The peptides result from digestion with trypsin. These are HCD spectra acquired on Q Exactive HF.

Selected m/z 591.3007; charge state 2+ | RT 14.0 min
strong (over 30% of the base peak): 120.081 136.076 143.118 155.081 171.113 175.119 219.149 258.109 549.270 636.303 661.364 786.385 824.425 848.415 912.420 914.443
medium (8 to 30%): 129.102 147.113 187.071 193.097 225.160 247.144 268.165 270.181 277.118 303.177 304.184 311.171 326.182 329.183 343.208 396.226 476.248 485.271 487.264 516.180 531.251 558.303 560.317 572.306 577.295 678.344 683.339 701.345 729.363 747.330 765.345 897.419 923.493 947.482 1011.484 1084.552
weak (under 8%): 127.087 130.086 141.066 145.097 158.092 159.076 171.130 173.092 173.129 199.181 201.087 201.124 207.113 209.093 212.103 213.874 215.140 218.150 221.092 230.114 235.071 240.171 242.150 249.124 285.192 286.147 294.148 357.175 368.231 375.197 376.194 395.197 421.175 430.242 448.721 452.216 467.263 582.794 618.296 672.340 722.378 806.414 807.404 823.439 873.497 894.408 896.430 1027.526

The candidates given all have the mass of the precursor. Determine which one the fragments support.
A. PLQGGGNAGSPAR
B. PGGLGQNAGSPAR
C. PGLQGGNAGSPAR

Answer: C (PGLQGGNAGSPAR). In terms of matched b and y ions, the counts are 10 for A, 10 for B and 14 for C.

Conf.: fairly confident, 90%
Annotation:
y9: 786.385
b2: 155.081
y1: 175.119
y10: 914.443
y12: 1084.552
b3: 268.165
y10-NH3: 897.419
y5: 487.264
y8: 729.363
b4: 396.226
y6: 558.303
y3-NH3: 326.182
y3: 343.208
y10-H2O++: 448.721
a2: 127.087
y11: 1027.526
y7: 672.340
a3: 240.171
y1-NH3: 158.092
parent-NH3++: 582.794
y10-H2O: 896.430
a4: 368.231
y4: 430.242